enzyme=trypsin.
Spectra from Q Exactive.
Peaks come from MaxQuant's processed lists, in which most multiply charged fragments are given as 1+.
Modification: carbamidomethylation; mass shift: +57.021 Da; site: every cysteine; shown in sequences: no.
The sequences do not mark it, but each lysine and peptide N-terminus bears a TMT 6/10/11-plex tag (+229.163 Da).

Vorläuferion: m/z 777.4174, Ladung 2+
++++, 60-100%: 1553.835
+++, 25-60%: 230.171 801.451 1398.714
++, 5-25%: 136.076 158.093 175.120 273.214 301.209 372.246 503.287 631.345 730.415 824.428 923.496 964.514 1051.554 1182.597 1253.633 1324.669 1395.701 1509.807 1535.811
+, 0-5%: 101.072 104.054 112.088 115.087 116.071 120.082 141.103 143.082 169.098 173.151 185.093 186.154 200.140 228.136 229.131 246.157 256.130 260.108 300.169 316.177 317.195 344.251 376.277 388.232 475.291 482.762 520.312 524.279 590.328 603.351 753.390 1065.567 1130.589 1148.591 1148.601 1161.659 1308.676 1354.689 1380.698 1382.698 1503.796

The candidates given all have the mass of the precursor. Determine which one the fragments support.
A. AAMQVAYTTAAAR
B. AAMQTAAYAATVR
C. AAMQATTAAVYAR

Candidate A, AAMQVAYTTAAAR.

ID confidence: 0.99
Ions assigned:
| m/z | ion |
|---|---|
| 101.072 | imm(Q) |
| 104.054 | imm(M) |
| 112.088 | imm(R-NH3) |
| 115.087 | int. AA-CO |
| 136.076 | imm(Y) |
| 143.082 | int. AA |
| 158.093 | y1-NH3 |
| 175.120 | y1 |
| 200.140 | int. QV-CO |
| 228.136 | int. QV |
| 229.131 | y2-NH3 |
| 230.171 | tag ion |
| 246.157 | y2 |
| 260.108 | int. MQ |
| 273.214 | a1 |
| 300.169 | y3-NH3 |
| 301.209 | b1 |
| 317.195 | y3 |
| 344.251 | a2 |
| 372.246 | b2 |
| 388.232 | y4 |
| 475.291 | a3 |
| 503.287 | b3 |
| 590.328 | y6 |
| 603.351 | a4 |
| 631.345 | b4 |
| 730.415 | b5 |
| 753.390 | y7 |
| 801.451 | b6 |
| 824.428 | y8 |
| 923.496 | y9 |
| 964.514 | b7 |
| 1051.554 | y10 |
| 1065.567 | b8 |
| 1148.601 | b9-H2O |
| 1182.597 | y11 |
| 1253.633 | y12 |
| 1308.676 | b11 |
| 1553.835 | parent |